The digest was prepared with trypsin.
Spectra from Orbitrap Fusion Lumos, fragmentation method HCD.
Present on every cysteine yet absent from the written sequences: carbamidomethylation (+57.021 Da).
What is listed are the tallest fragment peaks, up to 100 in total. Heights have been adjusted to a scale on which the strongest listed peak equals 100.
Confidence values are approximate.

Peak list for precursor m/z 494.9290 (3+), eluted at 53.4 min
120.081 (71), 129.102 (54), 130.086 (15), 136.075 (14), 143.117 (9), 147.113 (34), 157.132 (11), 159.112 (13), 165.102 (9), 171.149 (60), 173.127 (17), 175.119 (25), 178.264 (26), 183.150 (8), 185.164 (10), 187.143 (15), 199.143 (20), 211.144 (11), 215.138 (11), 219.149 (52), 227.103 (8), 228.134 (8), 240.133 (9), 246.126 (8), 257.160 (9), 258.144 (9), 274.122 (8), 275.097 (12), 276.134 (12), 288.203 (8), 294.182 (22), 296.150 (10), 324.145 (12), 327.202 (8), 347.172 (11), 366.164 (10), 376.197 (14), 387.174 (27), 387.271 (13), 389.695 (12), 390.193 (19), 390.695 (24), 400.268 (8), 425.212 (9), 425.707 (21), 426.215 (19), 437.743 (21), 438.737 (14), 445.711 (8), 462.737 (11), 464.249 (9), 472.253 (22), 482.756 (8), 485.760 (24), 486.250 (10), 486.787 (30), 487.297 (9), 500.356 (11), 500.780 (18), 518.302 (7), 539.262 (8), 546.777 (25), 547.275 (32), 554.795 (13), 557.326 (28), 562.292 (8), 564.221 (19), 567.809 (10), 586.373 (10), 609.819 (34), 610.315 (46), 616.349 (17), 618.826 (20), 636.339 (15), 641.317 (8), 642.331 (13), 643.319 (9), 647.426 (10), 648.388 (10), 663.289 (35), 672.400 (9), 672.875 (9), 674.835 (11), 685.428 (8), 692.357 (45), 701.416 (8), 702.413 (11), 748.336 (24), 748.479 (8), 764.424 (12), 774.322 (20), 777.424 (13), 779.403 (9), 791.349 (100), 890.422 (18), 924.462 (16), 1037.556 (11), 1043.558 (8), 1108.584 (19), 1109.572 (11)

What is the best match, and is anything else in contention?
#1 VFQALCKDNIFK | 99%

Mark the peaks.
147.113 y1 +K | 294.182 y2 +F | 636.339 y5 +DNI | 764.424 y6 +K | 924.462 y7 +C | 462.737 y7^2+ | 1037.556 y8 +L | 1108.584 y9 +A | 554.795 y9^2+ | 618.826 y10^2+ +Q | 692.357 y11^2+ +F | 129.102 y1-H2O | 130.086 y1-NH3 | 609.819 y10-H2O^2+ | 610.315 y10-NH3^2+ | 219.149 a2 | 347.172 internal FQA | 120.081 imm(F)

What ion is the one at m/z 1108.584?
The ion at m/z 1108.584 is y9, corresponding to the last 9 residues (ALCKDNIFK), charge 1+.

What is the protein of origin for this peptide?
Solute carrier family 12 member 1 (Slc12a1, P55014), residues 514 to 525.

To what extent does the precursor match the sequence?
Theory gives m/z 494.9306; the error is then -3.3 ppm.